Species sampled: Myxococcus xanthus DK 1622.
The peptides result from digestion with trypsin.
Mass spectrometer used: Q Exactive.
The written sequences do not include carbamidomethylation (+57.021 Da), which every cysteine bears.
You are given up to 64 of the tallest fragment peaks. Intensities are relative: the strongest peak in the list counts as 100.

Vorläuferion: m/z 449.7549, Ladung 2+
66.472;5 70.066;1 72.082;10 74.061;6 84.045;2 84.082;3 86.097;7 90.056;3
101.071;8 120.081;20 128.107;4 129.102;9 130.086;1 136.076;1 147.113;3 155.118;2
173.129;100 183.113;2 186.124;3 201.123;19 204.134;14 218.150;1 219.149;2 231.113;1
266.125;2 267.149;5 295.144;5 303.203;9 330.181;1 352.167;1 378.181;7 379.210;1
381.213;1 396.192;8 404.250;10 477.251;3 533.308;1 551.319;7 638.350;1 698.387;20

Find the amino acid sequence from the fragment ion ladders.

Precursor m/z = 449.7549, charge = 2+, neutral mass = 897.495 Da.

y-ion series, C-terminus onward, starting at 19.018 (water plus a proton):
y1 147.113: +128.095 = K
y2 204.134: +57.021 = G
y3 303.203: +99.069 = V
y4 404.250: +101.047 = T
y5 551.319: +147.069 = F
y6 698.387: +147.068 = F
Mass difference, last y ion to MH+: 200.12 = possibly L/I + S, or T + V

Partial sequence: [200.12 Da]FFTVGK.

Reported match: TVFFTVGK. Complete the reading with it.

200.12 = TV (calculated 200.116)
Calculated mass 897.496 Da; observed 897.495 Da.

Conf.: 0.99
Fragment ions:
72.082 imm. V
74.061 a1
84.082 imm. K-NH3
120.081 imm. F
129.102 y1-H2O
130.086 y1-NH3
147.113 y1
173.129 a2
183.113 b2-H2O
186.124 y2-H2O
201.123 b2
204.134 y2
267.149 int. FF-CO
295.144 int. FF
303.203 y3
330.181 b3-H2O
378.181 int. FFT-H2O
396.192 int. FFT
404.250 y4
477.251 b4-H2O
533.308 y5-H2O
551.319 y5
698.387 y6